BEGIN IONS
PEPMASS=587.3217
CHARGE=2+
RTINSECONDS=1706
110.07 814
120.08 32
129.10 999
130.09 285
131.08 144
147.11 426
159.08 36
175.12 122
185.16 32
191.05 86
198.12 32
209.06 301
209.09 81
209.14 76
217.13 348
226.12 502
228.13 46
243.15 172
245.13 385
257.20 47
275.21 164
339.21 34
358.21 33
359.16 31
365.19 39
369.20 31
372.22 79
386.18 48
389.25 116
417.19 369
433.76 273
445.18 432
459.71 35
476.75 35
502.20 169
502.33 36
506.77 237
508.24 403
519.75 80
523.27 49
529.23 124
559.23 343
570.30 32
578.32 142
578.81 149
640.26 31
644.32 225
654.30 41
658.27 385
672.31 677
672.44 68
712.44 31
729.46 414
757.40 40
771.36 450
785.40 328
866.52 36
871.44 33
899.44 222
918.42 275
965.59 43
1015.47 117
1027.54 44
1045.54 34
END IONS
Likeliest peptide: EGVHGGLINKK with a sodium ion in place of a proton (+21.982 Da); the site is not settled
Assignment confidence: 90%
Organism: Homo sapiens | Observed mass: 1172.629 Da
Peak assignments: 147.11 y1, 275.21 y2, 389.25 y3, 502.33 y4, 672.44 y6, 729.46 y7, 866.52 y8, 433.76 y8^2, 965.59 y9, 209.06 b2, 445.18 b4, 502.20 b5, 559.23 b6, 672.31 b7, 785.40 b8, 899.44 b9, 1027.54 b10, 129.10 y1-H2O, 130.09 y1-NH3, 257.20 y2-H2O, 372.22 y3-NH3, 712.44 y7-NH3, 191.05 b2-H2O, 654.30 b7-H2O, 417.19 a4, 644.32 a7, 757.40 a8, 871.44 a9, 578.32 p-H2O^2, 578.81 p-NH3^2, 228.13 int IN, 243.15 int NK, 365.19 int HGGL, 110.07 immonium H

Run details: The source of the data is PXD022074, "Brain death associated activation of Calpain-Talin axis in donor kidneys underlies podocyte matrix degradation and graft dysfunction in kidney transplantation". Organism of origin: Homo sapiens. Recorded for this sample: run type: fraction series; material: kidney cortex biopsy, pooled; fraction: gel slice 23. The protein sample was treated with trypsin for digestion. MS used: Q Exactive HF.